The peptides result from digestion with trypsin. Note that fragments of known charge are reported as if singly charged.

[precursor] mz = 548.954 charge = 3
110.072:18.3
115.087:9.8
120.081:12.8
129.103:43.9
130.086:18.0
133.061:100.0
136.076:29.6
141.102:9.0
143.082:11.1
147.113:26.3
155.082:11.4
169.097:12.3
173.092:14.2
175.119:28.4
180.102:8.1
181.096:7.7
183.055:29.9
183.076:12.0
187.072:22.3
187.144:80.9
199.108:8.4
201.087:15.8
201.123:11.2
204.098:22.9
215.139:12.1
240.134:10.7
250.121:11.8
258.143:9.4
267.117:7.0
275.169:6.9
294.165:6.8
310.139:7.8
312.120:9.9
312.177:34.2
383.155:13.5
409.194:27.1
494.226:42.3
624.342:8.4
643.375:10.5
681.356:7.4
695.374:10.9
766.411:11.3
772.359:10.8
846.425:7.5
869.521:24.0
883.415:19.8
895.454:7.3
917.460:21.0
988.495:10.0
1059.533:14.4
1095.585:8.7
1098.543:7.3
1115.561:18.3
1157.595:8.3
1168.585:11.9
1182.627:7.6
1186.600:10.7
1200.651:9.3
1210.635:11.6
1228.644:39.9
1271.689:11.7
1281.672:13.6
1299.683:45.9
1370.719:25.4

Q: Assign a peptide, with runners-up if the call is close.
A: RHDKPPDAPTLAAAAN [near certain]

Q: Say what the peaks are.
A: {"133.061": "y1", "204.098": "y2", "294.165": "b2", "409.194": "b3", "846.425": "b7", "917.460": "b8", "1115.561": "b10", "1228.644": "b11", "1299.683": "b12", "1370.719": "b13", "187.072": "y2-NH3", "1098.543": "b10-NH3", "1210.635": "b11-H2O", "1281.672": "b12-H2O", "1200.651": "a11", "1271.689": "a12", "310.139": "int(PPD)", "110.072": "H immonium"}

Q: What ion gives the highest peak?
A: At m/z 133.061 the ion is y1, which denotes the last residue (N), charge 1+.

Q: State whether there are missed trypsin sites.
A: Yes: after R1 (1 in all).

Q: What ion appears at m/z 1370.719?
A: That's b13 at m/z 1370.719, in other words the first 13 residues (RHDKPPDAPTLAA), charge 1+.

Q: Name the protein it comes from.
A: GTP-binding protein 1 (LOC118266864, A0A9R0D0S0, Spodoptera frugiperda), residues 613 to 628; number of other genes with the same peptide: 1.